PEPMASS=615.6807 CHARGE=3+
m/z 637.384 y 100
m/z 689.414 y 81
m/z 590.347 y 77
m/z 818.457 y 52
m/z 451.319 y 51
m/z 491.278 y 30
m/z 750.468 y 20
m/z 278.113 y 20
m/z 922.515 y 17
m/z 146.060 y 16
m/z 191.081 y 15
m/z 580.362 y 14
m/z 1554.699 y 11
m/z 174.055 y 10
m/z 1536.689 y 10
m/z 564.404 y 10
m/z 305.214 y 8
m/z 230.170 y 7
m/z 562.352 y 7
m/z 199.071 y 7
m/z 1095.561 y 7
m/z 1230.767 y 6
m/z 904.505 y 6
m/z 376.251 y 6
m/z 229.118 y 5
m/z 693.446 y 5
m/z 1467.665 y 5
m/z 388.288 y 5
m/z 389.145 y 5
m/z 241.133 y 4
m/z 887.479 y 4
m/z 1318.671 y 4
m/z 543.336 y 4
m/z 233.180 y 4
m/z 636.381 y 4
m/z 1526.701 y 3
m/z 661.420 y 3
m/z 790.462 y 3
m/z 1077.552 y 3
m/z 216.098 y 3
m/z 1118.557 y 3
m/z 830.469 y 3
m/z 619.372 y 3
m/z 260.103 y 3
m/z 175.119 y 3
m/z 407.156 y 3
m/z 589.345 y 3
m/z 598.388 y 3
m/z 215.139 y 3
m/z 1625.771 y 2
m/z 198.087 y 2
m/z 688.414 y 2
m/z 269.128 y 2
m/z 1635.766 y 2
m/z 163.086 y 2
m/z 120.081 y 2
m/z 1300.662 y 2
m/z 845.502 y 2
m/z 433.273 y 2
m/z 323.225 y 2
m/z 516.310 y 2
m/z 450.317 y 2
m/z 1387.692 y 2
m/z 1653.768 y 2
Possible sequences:
  [+304.2071]-ADVVESW[+3.9949]IGEK[+304.2071] (confidence 90%)
Elemental formula: C70[13C]14H135N15[15N]4O26; Theoretical neutral mass: 1844.0177 Da; Explained intensity: 71%; Backbone bonds with an ion: 9 of 10; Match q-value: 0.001; Measured neutral mass: 1844.020 Da
Peak labels: 229.118: internal VE, 260.103: internal SW[+3.9949]-H2O, 278.113: internal SW[+3.9949], 305.214: intact tag, 376.251: b1, 389.145: internal ESW[+3.9949]-H2O, 407.156: internal ESW[+3.9949], 451.319: y1, 491.278: b2, 562.352: a3, 580.362: y2, 590.347: b3, 619.372: y3-H2O, 637.384: y3, 661.420: a4, 689.414: b4, 750.468: y4, 790.462: a5, 818.457: b5, 887.479: b6-H2O, 1077.552: b7-H2O, 1095.561: b7

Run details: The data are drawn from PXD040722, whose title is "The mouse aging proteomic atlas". organism=Mus musculus. Proteins were digested with trypsin. Data acquired on Orbitrap Fusion Lumos.